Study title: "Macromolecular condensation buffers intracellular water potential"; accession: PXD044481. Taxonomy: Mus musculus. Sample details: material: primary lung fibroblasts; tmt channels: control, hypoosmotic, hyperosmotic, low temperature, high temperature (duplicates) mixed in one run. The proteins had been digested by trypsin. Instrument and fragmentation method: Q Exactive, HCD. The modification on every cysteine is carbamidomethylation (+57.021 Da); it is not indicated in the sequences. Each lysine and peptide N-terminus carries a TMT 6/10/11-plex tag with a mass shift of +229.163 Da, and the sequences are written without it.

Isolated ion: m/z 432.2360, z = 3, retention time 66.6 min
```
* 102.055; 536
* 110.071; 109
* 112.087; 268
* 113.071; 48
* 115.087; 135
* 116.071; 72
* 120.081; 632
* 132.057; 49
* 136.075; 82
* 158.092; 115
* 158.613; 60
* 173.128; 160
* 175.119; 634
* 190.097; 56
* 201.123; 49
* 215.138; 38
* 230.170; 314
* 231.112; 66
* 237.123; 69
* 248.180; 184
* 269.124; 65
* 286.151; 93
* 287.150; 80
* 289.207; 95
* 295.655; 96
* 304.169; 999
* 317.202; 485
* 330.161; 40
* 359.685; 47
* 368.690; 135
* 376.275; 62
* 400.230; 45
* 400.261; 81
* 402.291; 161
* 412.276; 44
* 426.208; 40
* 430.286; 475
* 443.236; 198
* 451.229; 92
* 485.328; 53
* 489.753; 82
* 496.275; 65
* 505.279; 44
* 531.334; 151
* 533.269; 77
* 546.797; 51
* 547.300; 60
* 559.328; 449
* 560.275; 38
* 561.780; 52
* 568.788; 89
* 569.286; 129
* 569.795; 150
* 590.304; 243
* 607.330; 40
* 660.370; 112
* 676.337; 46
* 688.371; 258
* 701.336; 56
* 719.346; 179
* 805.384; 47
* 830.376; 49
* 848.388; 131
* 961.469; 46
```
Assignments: y1 at 175.119; y4 at 607.330; y4^2+ at 304.169; y5^2+ at 368.690; y7^2+ at 489.753; b1 at 317.202; b2 at 430.286; b3 at 559.328; b4 at 688.371; b6^2+ at 496.275; y1-NH3 at 158.092; y2-H2O at 286.151; y3-NH3 at 443.236; y4-NH3 at 590.304; y4-NH3^2+ at 295.655; y5-NH3 at 719.346; y5-H2O^2+ at 359.685; y6-NH3 at 848.388; y7-NH3 at 961.469; b2-H2O at 412.276; a1 at 289.207; a2 at 402.291; a3 at 531.334; Imm-E at 102.055; Imm-R-NH3 at 112.087; Imm-F at 120.081; tag ion at 230.170
Peptide call: SLEEFRER (99%)
Mods: only the fixed ones | Theoretical neutral mass: 1293.6880 Da | Bond coverage: 6 of 7 | Protein match: Proline-serine-threonine phosphatase-interacting protein 1 (Pstpip1, P97814) | Protein's organism: Mus musculus